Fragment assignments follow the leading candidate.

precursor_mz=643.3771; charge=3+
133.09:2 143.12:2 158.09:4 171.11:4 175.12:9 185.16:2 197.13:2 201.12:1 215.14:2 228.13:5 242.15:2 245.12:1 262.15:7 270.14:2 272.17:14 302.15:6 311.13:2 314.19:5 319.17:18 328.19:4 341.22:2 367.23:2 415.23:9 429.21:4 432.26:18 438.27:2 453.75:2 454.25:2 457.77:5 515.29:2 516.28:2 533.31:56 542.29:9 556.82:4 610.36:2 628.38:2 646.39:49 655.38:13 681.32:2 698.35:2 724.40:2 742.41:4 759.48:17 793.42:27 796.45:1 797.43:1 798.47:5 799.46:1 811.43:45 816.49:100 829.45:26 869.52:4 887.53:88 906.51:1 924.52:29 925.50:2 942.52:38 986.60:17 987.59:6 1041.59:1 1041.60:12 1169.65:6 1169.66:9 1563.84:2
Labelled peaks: y1+ +R at 175.12, y2+ +S at 262.15, y3+ +G at 319.17, y4+ +I at 432.26, y5+ +T at 533.31, y6+ +L at 646.39, y7+ +L at 759.48, y8+ +G at 816.49, y9+ +A at 887.53, y10+ +V at 986.60, b4+ at 429.21, b5+ +L at 542.29, b6+ +I at 655.38, b6++ at 328.19, b7+ +S at 742.41, b8+ +S at 829.45, b8++ at 415.23, b9+ +L at 942.52, b10+ +V at 1041.60, b11++ +A at 556.82, b12+ +G at 1169.65, y2-NH3+ at 245.12, y3-NH3+ at 302.15, y5-NH3+ at 516.28, y6-H2O+ at 628.38, y9-H2O+ at 869.52, b7-H2O+ at 724.40, b8-H2O+ at 811.43, b9-H2O+ at 924.52, b9-NH3+ at 925.50, a2+ at 158.09, internal VA-CO at 143.12, internal VA at 171.11, internal LT-H2O at 197.13, internal IS at 201.12, internal LT at 215.14, internal VAG at 228.13, internal AGL at 242.15, internal LVAG at 341.22
Leading candidate: [+57.0215]-AGKDLISSLVAGLLTIGSR (toss-up); alternatively AGK[+57.0215]DLISSLVAGLLTIGSR (long shot)
The peaks do not settle the modification site.
Observed mass: 1927.109 Da

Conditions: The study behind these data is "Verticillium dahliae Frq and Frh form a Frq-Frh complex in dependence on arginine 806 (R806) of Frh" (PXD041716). The specimen is from Verticillium dahliae JR2. Experimental condition: strain: JR2; material: mycelium; medium: simulated xylem medium; time: 2 days; extract: GFP pull-down eluate. The proteins were cleaved with trypsin. MS/MS acquired on Q Exactive HF. Processing: isotope clusters collapsed and converted to charge 1; other peaks left as measured.